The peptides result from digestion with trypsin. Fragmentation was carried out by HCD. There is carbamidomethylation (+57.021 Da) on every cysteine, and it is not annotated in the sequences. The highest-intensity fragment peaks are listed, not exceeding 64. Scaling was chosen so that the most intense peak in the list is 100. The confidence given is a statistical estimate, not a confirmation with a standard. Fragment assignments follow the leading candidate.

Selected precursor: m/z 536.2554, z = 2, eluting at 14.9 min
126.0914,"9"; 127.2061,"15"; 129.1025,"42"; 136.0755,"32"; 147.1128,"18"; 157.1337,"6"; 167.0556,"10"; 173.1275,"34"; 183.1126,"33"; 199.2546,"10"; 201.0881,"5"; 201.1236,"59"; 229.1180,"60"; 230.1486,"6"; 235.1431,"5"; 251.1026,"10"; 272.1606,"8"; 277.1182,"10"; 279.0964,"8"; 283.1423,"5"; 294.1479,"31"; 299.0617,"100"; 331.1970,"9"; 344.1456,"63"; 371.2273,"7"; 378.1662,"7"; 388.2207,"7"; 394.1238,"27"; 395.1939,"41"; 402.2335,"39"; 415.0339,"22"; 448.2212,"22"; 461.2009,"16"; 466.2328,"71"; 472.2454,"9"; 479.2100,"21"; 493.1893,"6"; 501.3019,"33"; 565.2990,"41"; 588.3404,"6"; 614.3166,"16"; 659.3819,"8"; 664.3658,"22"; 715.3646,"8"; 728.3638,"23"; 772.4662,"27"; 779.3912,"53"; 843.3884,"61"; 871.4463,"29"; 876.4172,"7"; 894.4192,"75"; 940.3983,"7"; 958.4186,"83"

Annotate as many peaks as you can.
y1 +K 147.11, y2 +M(ox) 294.15, y3 +T 395.19, y4 +A 466.23, y5 +V 565.30, y6 +Y 728.36, y7 +D 843.39, y8 +D 958.42, b2 +LD 229.12, b3 +D 344.15, y1-H2O 129.10, y2-CH4SO 230.15, y2-NH3 277.12, y3-CH4SO 331.20, y3-NH3 378.17, y4-CH4SO 402.23, y4-H2O 448.22, y5-CH4SO 501.30, y6-CH4SO 664.37, y7-CH4SO 779.39, y8-CH4SO 894.42, y8-H2O 940.40, a2 201.12, internal-DY-CO 251.10, internal-VAT 272.16, internal-DY 279.10, internal-DDY 394.12, internal-DDYV 493.19, imm(Y) 136.08

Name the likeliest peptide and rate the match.
- LDDYVATM(ox)K | 95%
- IDDYVATM(ox)K | 5%
Apparently also in the isolation window: SIGVTPEPSGK, charge 2, m/z 536.29; its peaks: y4 388.22, y6 614.32, y7 715.36, y9 871.45